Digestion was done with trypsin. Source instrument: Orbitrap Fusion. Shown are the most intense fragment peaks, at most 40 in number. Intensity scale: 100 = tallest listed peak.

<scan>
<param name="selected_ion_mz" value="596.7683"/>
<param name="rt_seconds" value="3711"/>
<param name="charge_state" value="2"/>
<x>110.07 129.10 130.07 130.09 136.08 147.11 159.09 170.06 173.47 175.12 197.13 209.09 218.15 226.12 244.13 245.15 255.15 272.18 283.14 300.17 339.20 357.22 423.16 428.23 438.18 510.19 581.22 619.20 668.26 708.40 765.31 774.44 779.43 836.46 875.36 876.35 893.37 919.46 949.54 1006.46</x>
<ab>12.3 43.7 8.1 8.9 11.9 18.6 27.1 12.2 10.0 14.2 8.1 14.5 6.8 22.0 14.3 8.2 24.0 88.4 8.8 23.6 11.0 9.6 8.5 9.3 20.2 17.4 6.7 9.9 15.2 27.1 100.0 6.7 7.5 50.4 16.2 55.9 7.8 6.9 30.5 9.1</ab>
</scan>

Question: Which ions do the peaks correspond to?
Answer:
y1-H2O 129.10
y1-NH3 130.09
y1 147.11
imm(W) 159.09
QP internal 226.12
y2-H2O 244.13
a2 272.18
b2 300.17
IQP internal 339.20
y3 423.16
b3 428.23
y8-H2O^2 438.18
y4 510.19
y5 581.22
PSASC(cm)D internal 619.20
y6 668.26
y7 765.31
y8-H2O 875.36
y8-NH3 876.35
y8 893.37
y9 1006.46

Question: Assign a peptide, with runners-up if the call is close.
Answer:
1) WIQPSASC(cm)DK - near certain, 99%

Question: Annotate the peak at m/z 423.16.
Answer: The peak at m/z 423.16 comes from y3, that is, the last 3 residues (CDK), charge 1+.

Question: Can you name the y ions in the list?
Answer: y1, y3, y4, y5, y6, y7, y8 and y9.

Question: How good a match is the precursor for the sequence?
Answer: m/z (calc) = 596.7688; error = -0.8 ppm.